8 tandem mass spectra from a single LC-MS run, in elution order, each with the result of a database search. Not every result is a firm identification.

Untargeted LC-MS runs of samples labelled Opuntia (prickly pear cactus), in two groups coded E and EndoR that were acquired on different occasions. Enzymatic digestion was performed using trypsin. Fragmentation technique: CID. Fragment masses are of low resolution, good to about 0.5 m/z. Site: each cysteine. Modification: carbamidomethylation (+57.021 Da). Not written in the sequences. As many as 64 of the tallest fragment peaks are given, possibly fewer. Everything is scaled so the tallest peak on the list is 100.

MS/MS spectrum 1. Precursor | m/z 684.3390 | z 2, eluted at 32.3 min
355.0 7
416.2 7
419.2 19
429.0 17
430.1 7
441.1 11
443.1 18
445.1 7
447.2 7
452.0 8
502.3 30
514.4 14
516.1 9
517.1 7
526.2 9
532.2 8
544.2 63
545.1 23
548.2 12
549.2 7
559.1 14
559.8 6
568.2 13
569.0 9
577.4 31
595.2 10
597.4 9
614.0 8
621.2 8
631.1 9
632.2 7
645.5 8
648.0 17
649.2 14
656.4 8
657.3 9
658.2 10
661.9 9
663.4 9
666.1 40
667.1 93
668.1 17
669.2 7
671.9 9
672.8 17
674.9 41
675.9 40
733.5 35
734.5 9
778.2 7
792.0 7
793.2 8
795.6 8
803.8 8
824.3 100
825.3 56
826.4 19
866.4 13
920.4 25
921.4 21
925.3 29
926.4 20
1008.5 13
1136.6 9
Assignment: DVEVTPPQPEEK
ID confidence: about even, 50%
Neutral mass: 1366.663 Da
Peak identities:
mz,ion
824.3,y(7)
544.2,b(5)
825.3,y(7) 13C
674.9,parent-H2O 2+
577.4,y(10) 2+
502.3,y(4)
925.3,y(8)
545.1,b(5) 13C
926.4,y(8) 13C
443.1,b(4)
866.4,b(8)
516.1,a(5)
526.2,b(5)-H2O

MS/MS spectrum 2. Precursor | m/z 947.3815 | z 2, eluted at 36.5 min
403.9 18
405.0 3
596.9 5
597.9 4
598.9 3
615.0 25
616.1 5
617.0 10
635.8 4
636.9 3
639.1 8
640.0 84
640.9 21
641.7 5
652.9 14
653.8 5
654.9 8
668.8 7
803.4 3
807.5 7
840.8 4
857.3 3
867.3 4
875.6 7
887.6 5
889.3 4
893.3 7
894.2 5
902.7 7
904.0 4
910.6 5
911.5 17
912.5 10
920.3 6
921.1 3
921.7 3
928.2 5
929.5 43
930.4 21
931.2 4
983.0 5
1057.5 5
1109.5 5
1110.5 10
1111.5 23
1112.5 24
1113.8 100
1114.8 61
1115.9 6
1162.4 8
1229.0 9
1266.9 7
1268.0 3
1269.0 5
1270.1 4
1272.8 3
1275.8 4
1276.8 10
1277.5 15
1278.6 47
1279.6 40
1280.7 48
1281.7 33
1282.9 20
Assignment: no peptide assigned
Neutral mass: 1892.748 Da

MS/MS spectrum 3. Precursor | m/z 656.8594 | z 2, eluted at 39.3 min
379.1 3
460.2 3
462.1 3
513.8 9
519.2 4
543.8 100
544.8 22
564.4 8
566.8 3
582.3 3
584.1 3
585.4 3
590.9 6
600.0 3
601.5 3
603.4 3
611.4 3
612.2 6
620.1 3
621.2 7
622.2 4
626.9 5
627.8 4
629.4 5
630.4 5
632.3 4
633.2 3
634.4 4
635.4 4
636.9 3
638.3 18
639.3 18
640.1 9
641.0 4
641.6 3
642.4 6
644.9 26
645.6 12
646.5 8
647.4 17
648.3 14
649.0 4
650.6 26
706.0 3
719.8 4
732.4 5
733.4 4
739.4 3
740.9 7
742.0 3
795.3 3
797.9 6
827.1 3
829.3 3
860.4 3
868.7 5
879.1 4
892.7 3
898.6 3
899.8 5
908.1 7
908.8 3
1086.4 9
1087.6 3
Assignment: ILPENVQGDLSK
ID confidence: highly likely, 85%
PTMs: none | Neutral mass: 1311.704 Da | Residues whose order the peaks leave open: P3-E4, N5-V6, D9-K12
Peak identities:
mz,ion
543.8,y(10) 2+
638.3,a(6)
647.4,y(6)
1086.4,y(10)
519.2,y(5)
462.1,y(4)
860.4,y(8)

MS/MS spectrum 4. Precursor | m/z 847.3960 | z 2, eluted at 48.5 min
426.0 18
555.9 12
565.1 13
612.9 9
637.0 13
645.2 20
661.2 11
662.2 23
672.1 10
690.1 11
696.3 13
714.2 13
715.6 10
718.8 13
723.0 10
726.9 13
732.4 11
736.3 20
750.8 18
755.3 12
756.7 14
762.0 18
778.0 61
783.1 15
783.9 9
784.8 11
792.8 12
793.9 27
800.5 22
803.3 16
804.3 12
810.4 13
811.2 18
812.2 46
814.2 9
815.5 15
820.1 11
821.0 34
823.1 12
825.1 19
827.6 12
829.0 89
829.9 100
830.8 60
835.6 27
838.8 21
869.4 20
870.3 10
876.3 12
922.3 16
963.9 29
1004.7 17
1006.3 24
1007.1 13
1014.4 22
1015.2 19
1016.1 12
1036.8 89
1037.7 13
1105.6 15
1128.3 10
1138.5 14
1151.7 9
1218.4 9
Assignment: unidentified
Neutral mass: 1692.777 Da

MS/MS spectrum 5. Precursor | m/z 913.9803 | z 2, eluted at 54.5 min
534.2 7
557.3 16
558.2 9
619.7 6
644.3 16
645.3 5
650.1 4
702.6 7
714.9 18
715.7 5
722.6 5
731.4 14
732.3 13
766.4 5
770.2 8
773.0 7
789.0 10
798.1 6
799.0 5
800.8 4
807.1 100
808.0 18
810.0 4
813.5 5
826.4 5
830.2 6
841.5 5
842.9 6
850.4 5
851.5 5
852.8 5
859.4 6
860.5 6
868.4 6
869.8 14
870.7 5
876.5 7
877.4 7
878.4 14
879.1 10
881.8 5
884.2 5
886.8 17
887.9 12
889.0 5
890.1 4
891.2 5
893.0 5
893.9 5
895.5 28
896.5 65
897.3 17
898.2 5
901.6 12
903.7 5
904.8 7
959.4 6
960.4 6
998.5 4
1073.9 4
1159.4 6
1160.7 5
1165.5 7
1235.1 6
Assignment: HAHQGGAVAGGPAASARRR
ID confidence: less likely, 15%
Other possibilities: TSGRLMNFIHLMGPPR [less likely, 10%]
The evidence is split between these peptides.
Neutral mass: 1825.946 Da
Peak identities (first sequence):
mz,ion
1165.5,b(14)-NH3
868.4,b(10)-H2O
998.5,y(10)

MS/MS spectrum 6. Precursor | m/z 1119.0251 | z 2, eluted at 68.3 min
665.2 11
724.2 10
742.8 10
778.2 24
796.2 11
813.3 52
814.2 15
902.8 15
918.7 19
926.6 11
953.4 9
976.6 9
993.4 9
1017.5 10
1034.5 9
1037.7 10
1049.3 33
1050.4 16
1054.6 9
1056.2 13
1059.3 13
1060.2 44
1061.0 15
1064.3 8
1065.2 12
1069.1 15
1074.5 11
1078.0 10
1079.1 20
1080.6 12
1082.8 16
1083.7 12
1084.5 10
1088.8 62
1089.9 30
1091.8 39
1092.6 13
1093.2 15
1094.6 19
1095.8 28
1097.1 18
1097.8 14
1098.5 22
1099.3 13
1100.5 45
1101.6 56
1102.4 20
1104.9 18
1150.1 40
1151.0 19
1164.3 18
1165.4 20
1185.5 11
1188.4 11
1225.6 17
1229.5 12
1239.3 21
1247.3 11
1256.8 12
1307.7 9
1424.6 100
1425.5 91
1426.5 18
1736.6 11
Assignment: QEEDPTLPYDPNNPYGFLK
ID confidence: about even, 50%
Neutral mass: 2236.036 Da
Peak identities:
mz,ion
1424.6,y(12)
1425.5,y(12) 13C
813.3,b(7)
1049.3,y(9)
1164.3,y(10)
1050.4,y(9) 13C
814.2,b(7) 13C
1188.4,b(10)
796.2,b(7)-NH3
724.2,y(6)

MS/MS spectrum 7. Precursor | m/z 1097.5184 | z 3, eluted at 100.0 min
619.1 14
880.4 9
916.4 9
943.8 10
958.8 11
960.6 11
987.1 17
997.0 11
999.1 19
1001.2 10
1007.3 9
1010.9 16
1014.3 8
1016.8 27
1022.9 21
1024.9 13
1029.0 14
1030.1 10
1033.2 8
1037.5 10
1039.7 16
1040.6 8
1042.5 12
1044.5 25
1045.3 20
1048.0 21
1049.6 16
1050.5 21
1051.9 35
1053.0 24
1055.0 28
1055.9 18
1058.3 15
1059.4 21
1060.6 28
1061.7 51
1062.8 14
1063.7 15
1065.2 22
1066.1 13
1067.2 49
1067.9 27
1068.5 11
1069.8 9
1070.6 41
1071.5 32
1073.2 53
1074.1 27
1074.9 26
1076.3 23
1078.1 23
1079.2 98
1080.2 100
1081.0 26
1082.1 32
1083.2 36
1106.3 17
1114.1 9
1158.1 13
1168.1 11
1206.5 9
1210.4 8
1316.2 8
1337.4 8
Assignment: not identified
Neutral mass: 3289.533 Da

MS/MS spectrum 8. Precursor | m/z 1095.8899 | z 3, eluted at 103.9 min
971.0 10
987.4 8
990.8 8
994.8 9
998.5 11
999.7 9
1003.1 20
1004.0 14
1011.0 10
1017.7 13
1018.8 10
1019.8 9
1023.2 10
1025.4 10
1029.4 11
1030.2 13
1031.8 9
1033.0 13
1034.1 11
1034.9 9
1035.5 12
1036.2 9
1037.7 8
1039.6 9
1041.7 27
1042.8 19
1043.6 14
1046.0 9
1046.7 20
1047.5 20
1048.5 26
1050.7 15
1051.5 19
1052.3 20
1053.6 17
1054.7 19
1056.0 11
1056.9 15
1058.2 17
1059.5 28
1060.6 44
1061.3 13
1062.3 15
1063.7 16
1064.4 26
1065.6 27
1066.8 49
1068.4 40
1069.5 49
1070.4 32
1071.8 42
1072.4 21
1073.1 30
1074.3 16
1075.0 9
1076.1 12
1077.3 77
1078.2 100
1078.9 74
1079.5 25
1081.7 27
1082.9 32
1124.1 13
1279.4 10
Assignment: none found
Neutral mass: 3284.648 Da